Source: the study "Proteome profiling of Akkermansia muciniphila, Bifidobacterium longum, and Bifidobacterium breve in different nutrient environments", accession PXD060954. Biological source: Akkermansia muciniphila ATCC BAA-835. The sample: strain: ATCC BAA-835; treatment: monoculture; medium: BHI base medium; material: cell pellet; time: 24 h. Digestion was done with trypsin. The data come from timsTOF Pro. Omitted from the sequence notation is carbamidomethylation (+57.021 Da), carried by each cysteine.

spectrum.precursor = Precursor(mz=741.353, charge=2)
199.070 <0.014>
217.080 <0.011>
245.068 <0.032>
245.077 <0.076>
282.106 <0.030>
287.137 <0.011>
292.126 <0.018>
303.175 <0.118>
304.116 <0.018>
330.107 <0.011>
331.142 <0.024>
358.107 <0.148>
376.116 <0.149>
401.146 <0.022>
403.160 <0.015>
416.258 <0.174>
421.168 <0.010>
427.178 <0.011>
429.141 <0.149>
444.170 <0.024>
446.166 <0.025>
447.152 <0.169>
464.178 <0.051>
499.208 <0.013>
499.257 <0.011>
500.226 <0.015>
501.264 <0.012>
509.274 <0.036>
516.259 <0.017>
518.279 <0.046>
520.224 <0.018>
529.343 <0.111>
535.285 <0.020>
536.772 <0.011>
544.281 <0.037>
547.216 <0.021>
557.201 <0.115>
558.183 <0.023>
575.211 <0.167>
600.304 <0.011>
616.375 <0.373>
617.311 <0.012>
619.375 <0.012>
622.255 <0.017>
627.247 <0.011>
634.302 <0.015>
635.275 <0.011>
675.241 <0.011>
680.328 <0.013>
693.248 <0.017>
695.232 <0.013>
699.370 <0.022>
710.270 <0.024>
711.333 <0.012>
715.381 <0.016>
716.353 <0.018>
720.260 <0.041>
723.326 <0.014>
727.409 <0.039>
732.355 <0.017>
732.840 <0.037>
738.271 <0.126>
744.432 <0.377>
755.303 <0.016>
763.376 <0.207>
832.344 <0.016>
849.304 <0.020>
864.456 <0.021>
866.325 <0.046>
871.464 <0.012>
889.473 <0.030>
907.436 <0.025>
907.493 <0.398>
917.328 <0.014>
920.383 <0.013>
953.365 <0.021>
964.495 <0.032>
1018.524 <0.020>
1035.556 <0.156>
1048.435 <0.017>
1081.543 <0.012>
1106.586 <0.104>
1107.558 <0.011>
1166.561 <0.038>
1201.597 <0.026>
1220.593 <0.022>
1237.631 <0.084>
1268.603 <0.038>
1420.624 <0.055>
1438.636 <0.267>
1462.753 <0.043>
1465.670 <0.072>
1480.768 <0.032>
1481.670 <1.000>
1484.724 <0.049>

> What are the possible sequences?
EDMAQYQSLIQR 99%

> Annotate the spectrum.
  217.08 a(2)
  245.08 b(2)
  292.13 int. QY
  303.18 y(2)
  331.14 int. MAQ
  358.11 b(3)-H2O
  376.12 b(3)
  416.26 y(3)
  429.14 b(4)-H2O
  446.17 int. DMAQ
  447.15 b(4)
  509.27 y(8)-H2O++
  518.28 y(8)++
  529.34 y(4)
  547.22 a(5)
  557.20 b(5)-H2O
  558.18 b(5)-NH3
  575.21 b(5)
  616.38 y(5)
  720.26 b(6)-H2O
  727.41 y(6)-NH3
  732.36 p-H2O++
  732.84 p-NH3++
  738.27 b(6)
  744.43 y(6)
  849.30 b(7)-NH3
  866.33 b(7)
  889.47 y(7)-H2O
  907.49 y(7)
  953.37 b(8)
  1018.52 y(8)-NH3
  1035.56 y(8)
  1048.44 b(9)-H2O
  1106.59 y(9)
  1220.59 y(10)-NH3
  1237.63 y(10)

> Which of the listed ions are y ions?
y2, y3, y4, y5, y6, y7, y8, y9 and y10.

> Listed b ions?
b2, b3, b4, b5, b6, b7 and b8.

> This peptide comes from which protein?
Small ribosomal subunit protein uS15 (rpsO, B2UNB0), residues 68 to 79.

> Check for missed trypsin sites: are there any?
No site was missed.